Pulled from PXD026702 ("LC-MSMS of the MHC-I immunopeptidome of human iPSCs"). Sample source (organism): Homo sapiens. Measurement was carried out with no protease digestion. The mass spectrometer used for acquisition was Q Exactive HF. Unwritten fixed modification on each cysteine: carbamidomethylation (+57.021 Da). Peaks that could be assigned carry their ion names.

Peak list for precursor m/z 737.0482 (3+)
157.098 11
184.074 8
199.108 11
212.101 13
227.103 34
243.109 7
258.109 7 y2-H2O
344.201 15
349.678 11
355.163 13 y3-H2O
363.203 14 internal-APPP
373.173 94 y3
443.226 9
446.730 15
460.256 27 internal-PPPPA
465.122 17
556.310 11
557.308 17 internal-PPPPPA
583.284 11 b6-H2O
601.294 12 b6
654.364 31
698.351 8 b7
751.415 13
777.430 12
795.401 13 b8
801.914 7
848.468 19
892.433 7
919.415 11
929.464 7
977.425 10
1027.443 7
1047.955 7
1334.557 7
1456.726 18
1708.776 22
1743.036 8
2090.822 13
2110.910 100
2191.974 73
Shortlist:
1. QATQTAPPPPPPPPPPPPAPEQ - weak
Precursor neutral mass: 2208.123 Da